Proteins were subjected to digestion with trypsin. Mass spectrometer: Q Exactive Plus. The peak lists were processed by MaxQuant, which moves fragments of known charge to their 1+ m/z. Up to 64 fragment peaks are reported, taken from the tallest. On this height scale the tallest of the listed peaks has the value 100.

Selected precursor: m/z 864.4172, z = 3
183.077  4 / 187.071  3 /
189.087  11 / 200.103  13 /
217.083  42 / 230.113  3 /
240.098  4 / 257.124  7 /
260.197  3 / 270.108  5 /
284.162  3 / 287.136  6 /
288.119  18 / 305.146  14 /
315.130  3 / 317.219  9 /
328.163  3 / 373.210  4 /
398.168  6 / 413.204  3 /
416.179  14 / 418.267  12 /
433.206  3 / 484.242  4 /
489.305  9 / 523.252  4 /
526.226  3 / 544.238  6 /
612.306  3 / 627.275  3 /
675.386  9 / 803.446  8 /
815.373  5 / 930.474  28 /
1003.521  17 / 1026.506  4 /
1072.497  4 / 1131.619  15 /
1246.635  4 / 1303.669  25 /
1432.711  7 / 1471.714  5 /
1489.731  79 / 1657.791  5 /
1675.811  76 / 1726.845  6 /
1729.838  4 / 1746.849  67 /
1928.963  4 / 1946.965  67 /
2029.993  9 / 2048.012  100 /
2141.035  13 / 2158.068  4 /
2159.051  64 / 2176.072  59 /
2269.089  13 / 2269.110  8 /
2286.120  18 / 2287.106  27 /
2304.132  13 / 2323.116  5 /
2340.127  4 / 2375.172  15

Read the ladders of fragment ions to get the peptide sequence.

Precursor: m/z 864.4172; charge: 3+; neutral mass: 2590.230 Da.

From the C-terminus, the y series, with water plus one proton (19.018) as its origin:
y2 260.197: +241.179 = a gap (could be K + L/I, in either order)
y3 317.219: +57.022 = G
y4 418.267: +101.048 = T
y5 489.305: +71.038 = A
y6 675.386: +186.081 = W
y7 803.446: +128.060 = Q
y9 1003.521: +200.075 = a gap (could be A + E, in either order)
y10 1131.619: +128.098 = K
y11 1246.635: +115.016 = D
y12 1303.669: +57.034 = G
y13 1432.711: +129.042 = E
y14 1489.731: +57.020 = G
y15 1675.811: +186.080 = W
y16 1746.849: +71.038 = A
y18 1946.965: +200.116 = a gap (could be L/I + S, or T + V, in either order)
y19 2048.012: +101.047 = T
y20 2176.072: +128.060 = Q
y21 2304.132: +128.060 = Q
y22 2375.172: +71.040 = A
What is left from the last y ion to MH+: 216.07 = a gap (could be D + T, or E + S, in either order)

From the N-terminus, the b series, with one proton (1.007) as its origin:
b2 217.083: +216.076 = a gap (could be D + T, or E + S, in either order)
b3 288.119: +71.036 = A
b4 416.179: +128.060 = Q
b5 544.238: +128.059 = Q

Partial sequence: {216.076}AQQT{200.116}AWGEGDK{200.075}QWATG{241.179}.

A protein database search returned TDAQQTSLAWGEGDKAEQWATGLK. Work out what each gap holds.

TD weighs 216.075, for the gap of 216.076.
SL weighs 200.116, for the gap of 200.116.
AE weighs 200.080, for the gap of 200.075.
LK weighs 241.179, for the gap of 241.179.
Its calculated mass is 2590.230 Da, and the precursor gives 2590.230.

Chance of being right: 0.99
Peak annotations:
- 187.071: int. DA
- 189.087: a2
- 200.103: int. AQ
- 217.083: b2
- 230.113: int. QT
- 257.124: int. QQ
- 260.197: y2
- 270.108: b3-H2O
- 288.119: b3
- 315.130: int. DAQ
- 317.219: y3
- 328.163: int. AQQ
- 373.210: int. TSLA
- 398.168: b4-H2O
- 416.179: b4
- 418.267: y4
- 489.305: y5
- 526.226: b5-H2O
- 544.238: b5
- 627.275: b6-H2O
- 675.386: y6
- 803.446: y7
- 930.474: y17(2+)
- 1003.521: y9
- 1131.619: y10
- 1246.635: y11
- 1303.669: y12
- 1432.711: y13
- 1471.714: y14-H2O
- 1489.731: y14
- 1657.791: y15-H2O
- 1675.811: y15
- 1746.849: y16
- 1928.963: y18-H2O
- 1946.965: y18
- 2029.993: y19-H2O
- 2048.012: y19
- 2158.068: y20-H2O
- 2159.051: y20-NH3
- 2176.072: y20
- 2286.120: y21-H2O
- 2287.106: y21-NH3
- 2304.132: y21
- 2375.172: y22